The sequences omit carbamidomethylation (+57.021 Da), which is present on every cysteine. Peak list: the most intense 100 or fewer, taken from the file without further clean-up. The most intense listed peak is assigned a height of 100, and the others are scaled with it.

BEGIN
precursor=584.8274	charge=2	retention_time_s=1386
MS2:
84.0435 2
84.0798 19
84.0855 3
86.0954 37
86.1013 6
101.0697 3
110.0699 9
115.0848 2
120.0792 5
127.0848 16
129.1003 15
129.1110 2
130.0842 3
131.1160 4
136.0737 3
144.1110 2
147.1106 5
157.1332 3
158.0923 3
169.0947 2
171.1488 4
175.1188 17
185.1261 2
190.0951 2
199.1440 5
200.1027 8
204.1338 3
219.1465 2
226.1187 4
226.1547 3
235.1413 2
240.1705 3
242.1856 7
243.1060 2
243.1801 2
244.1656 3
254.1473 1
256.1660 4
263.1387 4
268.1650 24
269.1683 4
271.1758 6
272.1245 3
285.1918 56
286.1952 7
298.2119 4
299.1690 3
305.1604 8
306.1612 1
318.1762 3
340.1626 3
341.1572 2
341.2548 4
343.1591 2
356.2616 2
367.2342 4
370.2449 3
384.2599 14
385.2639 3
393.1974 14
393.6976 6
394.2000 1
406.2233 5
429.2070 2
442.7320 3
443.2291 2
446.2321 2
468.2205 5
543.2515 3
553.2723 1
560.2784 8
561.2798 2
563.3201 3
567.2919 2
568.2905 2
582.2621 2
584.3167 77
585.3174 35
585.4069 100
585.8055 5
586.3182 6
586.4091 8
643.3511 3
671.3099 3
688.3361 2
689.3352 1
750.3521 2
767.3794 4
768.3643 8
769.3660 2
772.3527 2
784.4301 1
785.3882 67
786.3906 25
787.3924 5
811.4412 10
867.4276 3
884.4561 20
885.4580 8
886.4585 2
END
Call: [Carbamyl]-IKVPQNQNGK
Estimated confidence: confident
Mods: carbamylation on the N-terminus; Bonds covered: 8 of 9; Protein: Nucleolin (NCL, P19338); Location: 512-521; Protein's organism: Homo sapiens; Order not shown by the fragments: I1-K2
Ion assignments:
- Imm-Q-NH3, 84.0435
- Imm-K-NH3, 84.0798
- Imm-L/I, 86.0954
- Imm-Q, 101.0697
- a1, 129.1003
- y1-NH3, 130.0842
- y1, 147.1106
- y2, 204.1338
- PQ internal, 226.1187
- QN internal, 243.1060
- b2-NH3, 268.1650
- b2-NH3 M+1, 269.1683
- b2, 285.1918
- b2 M+1, 286.1952
- y3, 318.1762
- PQN internal, 340.1626
- a3, 356.2616
- b3-NH3, 367.2342
- b3, 384.2599
- b3 M+1, 385.2639
- y7^2, 393.1974
- y7^2 M+1, 393.6976
- y7^2 M+2, 394.2000
- y4-NH3, 429.2070
- y8^2, 442.7320
- y4, 446.2321
- PQNQ internal, 468.2205
- y5-NH3, 543.2515
- y5, 560.2784
- y5 M+1, 561.2798
- PQNQN internal, 582.2621
- y6-NH3, 671.3099
- y6, 688.3361
- y6 M+1, 689.3352
- y7-NH3, 768.3643
- y7-NH3 M+1, 769.3660
- y7, 785.3882
- y7 M+1, 786.3906
- y7 M+2, 787.3924
- y8-NH3, 867.4276
- y8, 884.4561
- y8 M+1, 885.4580
- y8 M+2, 886.4585

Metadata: Sample source (organism): Homo sapiens. The sample: strain: LoVo. Ion dissociation was performed by HCD.